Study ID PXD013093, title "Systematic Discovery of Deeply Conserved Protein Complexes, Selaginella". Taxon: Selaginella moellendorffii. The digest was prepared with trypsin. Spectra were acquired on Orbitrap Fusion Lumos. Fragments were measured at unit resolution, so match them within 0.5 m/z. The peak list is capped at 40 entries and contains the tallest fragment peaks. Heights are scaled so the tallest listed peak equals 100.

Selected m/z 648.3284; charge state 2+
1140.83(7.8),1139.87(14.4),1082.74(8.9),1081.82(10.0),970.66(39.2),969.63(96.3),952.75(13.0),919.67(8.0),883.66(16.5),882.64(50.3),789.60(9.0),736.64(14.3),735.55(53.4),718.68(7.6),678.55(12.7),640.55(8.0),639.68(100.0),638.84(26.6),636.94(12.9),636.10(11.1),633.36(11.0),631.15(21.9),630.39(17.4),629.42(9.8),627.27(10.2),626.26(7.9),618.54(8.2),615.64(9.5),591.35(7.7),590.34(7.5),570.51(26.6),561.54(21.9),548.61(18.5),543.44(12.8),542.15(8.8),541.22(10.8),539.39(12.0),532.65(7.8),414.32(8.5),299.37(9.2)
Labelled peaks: 591.35 = y5, 678.55 = y6, 735.55 = y7, 882.64 = y8, 969.63 = y9, 1082.74 = y10, 1139.87 = y11, 570.51 = y11++, 414.32 = b5, 561.54 = b6, 618.54 = b7, 919.67 = b10, 543.44 = b6-H2O, 299.37 = a4, 639.68 = p-H2O++, 736.64 = y7 M+1, 883.66 = y8 M+1, 970.66 = y9 M+1, 1140.83 = y11 M+1
Peptide candidates: {"GVGLSFGSDVTEK": "99%"}
PTMs: none
Molecular formula: C56H90N14O21
Theoretical neutral mass: 1294.6405 Da
Error: +1.4 ppm
Explained intensity: 67%
Cleavages seen: 8 of 12
Protein: Serine/threonine-protein phosphatase 5 (PP5-1, D8STJ8)
Location: 383-395